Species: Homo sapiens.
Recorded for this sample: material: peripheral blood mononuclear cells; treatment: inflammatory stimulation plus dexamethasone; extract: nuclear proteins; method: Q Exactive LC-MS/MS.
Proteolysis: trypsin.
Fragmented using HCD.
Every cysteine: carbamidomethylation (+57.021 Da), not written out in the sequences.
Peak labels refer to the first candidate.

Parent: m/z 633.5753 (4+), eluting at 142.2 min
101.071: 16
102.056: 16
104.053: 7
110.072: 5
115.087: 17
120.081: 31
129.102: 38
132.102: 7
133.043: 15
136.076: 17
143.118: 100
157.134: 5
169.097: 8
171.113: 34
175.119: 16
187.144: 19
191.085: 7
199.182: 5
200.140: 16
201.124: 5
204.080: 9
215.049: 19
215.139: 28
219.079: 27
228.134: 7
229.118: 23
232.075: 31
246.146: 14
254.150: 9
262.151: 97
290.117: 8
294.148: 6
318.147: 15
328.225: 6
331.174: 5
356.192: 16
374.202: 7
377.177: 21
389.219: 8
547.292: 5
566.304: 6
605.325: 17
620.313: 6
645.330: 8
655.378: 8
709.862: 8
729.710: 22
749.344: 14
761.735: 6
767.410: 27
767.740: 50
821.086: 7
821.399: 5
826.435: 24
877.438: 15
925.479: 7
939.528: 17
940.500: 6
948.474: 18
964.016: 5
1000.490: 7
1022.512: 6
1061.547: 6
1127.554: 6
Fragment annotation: 175.12 = y1; 262.15 = y2; 377.18 = y3; 749.34 = y6; 877.44 = y7; 948.47 = y8; 1061.55 = y9; 645.33 = y11++; 709.86 = y12++; 729.71 = y18+++; 767.41 = y19+++; 232.08 = b2; 1000.49 = b8; 204.08 = a2; 101.07 = immonium Q; 102.06 = immonium E; 133.04 = immonium C(cam); 767.74 = y19+++ iso1
Sequence: ACLERIQELEDLLAKEKDN(+0.98)SR
Posterior probability: 0.99
Modifications: deamidation on N19
Chemical formula: C105H179N31O39S
Calculated mass: 2530.2697 Da
Mass error: +0.9 ppm
Explained intensity: 38%
Protein match: Lamin-B1 (LMNB1, P20700)
Organism: Homo sapiens
Measured neutral mass: 2530.272 Da
Residues whose order the peaks leave open: A1-C2, E4-E8, D11-L12, E16-D18